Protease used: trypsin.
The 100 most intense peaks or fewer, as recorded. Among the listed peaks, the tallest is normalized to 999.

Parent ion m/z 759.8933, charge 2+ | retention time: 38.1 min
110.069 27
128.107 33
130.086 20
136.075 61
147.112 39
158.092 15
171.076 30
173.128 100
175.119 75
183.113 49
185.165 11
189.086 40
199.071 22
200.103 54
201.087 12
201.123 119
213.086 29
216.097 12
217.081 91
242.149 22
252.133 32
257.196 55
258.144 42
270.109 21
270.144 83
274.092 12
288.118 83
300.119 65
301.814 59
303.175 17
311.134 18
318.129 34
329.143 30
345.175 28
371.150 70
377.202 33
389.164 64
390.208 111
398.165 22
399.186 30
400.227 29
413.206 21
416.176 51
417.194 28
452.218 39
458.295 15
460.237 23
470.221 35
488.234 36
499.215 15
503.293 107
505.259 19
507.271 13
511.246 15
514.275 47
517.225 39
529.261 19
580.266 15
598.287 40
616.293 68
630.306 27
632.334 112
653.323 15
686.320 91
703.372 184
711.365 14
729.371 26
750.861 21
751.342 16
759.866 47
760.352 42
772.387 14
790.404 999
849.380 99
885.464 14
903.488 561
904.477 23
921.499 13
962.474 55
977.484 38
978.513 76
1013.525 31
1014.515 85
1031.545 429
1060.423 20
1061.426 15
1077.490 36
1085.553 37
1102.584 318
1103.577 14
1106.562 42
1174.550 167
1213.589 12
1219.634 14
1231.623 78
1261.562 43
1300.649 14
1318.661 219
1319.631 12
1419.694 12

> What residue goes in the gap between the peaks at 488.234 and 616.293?
For a gap of 128.059, the match is glutamine (Q), with residue mass 128.059.

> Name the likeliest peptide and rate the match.
VTSEAQISAELSQR, confident, 99%

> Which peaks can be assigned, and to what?
158.092 -> y(1)-NH3 | 171.076 -> TS-H2O internal | 173.128 -> a(2) | 175.119 -> y(1) | 183.113 -> b(2)-H2O | 189.086 -> TS internal | 199.071 -> SE-H2O internal | 200.103 -> AQ internal | 201.087 -> EA internal | 201.123 -> b(2) | 216.097 -> SQ internal | 217.081 -> SE internal | 242.149 -> QI internal | 270.109 -> SEA-H2O internal | 270.144 -> b(3)-H2O | 288.118 -> SEA internal | 300.119 -> TSE-H2O internal | 303.175 -> y(2) | 311.134 -> EAQ-H2O internal | 318.129 -> TSE internal | 329.143 -> EAQ internal | 389.164 -> TSEA internal | 390.208 -> y(3) | 399.186 -> b(4)-H2O | 416.176 -> SEAQ internal | 417.194 -> b(4) | 460.237 -> a(5) | 470.221 -> b(5)-H2O | 488.234 -> b(5) | 503.293 -> y(4) | 507.271 -> y(9)-H2O(2+) | 598.287 -> b(6)-H2O | 616.293 -> b(6) | 632.334 -> y(5) | 703.372 -> y(6) | 711.365 -> b(7)-H2O | 729.371 -> b(7) | 772.387 -> y(7)-H2O | 790.404 -> y(7) | 903.488 -> y(8) | 1013.525 -> y(9)-H2O | 1014.515 -> y(9)-NH3 | 1031.545 -> y(9) | 1085.553 -> y(10)-NH3 | 1102.584 -> y(10) | 1231.623 -> y(11) | 1300.649 -> y(12)-H2O | 1318.661 -> y(12) | 1419.694 -> y(13)

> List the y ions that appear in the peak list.
y1, y2, y3, y4, y5, y6, y7, y8, y9, y10, y11, y12 and y13.